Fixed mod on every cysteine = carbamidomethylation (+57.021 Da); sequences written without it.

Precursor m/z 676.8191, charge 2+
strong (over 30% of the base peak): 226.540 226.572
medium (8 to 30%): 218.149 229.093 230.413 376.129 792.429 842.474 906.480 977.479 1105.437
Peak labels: 218.149 = y2 +AK, 792.429 = y8, 906.480 = y9 +N, 229.093 = b2 +NN, 376.129 = b3 +M(ox), 842.474 = y9-CH4SO
Proposed sequence: NNM(ox)ANSLM(ox)VGAAK (confidence 0.90)
Matched intensity: 31%
Backbone bonds with an ion: 5 of 12
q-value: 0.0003
Residues whose order the peaks leave open: S6-A11, A12-K13

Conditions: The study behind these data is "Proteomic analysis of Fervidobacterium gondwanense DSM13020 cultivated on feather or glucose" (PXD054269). The sample was taken from Fervidobacterium gondwanense DSM 13020. Recorded for this sample: strain: DSM 13020; genome: CP126501. Digestion was done with trypsin. Instrument used: Orbitrap Exploris 480.